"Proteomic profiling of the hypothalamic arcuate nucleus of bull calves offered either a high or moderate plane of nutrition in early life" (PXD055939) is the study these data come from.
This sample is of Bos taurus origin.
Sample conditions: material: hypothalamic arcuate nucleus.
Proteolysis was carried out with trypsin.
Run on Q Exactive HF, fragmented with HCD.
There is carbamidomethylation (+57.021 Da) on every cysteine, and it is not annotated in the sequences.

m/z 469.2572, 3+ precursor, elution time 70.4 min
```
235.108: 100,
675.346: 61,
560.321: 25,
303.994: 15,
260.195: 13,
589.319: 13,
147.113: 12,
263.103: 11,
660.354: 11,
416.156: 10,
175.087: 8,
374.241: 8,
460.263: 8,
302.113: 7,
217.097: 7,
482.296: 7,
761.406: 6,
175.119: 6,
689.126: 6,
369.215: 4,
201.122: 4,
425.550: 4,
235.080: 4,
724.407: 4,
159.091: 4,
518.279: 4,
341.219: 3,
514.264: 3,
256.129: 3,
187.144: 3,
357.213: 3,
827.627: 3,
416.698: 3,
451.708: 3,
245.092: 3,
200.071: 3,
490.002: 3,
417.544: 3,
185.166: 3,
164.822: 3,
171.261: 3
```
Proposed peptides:
* LPGTIYTAAEEIK	high, 99%
Chemical formula: C64H104N14O21; Theoretical neutral mass: 1404.7500 Da; Precursor mass error: -0.2 ppm; Protein's organism: Bos taurus; Observed mass: 1404.750 Da; Residues the ladder does not order: L1-T4
Peak annotations:
147.113	y1
260.195	y2
341.219	a4
369.215	b4
482.296	b5
518.279	y4
589.319	y5
660.354	y6
761.406	y7